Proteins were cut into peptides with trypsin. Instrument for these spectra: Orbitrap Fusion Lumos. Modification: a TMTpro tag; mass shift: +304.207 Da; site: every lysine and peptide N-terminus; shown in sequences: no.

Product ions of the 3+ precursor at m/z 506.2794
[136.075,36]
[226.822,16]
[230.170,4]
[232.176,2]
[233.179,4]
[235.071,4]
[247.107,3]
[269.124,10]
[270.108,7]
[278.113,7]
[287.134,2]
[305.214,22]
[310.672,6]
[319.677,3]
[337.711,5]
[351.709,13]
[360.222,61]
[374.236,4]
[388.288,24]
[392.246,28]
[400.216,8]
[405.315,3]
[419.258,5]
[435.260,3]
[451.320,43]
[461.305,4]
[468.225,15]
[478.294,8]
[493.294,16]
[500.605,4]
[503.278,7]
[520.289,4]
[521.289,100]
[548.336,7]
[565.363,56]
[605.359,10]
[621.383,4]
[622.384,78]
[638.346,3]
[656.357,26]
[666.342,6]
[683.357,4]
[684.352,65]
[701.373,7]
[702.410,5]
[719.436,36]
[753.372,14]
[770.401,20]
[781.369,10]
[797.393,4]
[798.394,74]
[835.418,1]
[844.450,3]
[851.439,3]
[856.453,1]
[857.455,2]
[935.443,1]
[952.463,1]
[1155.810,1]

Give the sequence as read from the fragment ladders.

Converting the precursor at m/z 506.2794 (3+) to neutral mass gives 1515.816 Da.

Here is the y series, read from the C-terminus and starting from water plus a proton (19.018):
y1 451.320: +432.302 = K(+304.21)
y2 565.363: +114.043 = N
y3 622.384: +57.021 = G
y4 719.436: +97.052 = P
Spacing between the final y ion and MH+: 797.39 = residues left unassigned

The b series is read from the N-terminus and starts from a proton (1.007):
b1 392.246: +391.239 = S with the terminal +304.21
b2 521.289: +129.043 = E
b3 684.352: +163.063 = Y
b4 798.394: +114.042 = N
b6 952.463: +154.069 = a gap that could be G + P
Between the last b ion and the whole peptide (MH+ - H2O): 546.35 = a gap that could be K(+304.21) + N

The peptide assignment is SEYNPGNK, for which the calculated mass is 1515.818 Da.

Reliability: near certain, 99%
Peak labels:
451.32,y(1)+
565.36,y(2)+
622.38,y(3)+
719.44,y(4)+
360.22,y(4)++
392.25,b(1)+
521.29,b(2)+
684.35,b(3)+
798.39,b(4)+
952.46,b(6)+
548.34,y(2)-NH3+
605.36,y(3)-NH3+
702.41,y(4)-NH3+
351.71,y(4)-NH3++
503.28,b(2)-H2O+
666.34,b(3)-H2O+
781.37,b(4)-NH3+
935.44,b(6)-NH3+
493.29,a(2)+
656.36,a(3)+
770.40,a(4)+
500.61,p-NH3+++
269.12,internal-NPG
278.11,internal-YN
136.08,Y immonium
305.21,whole tag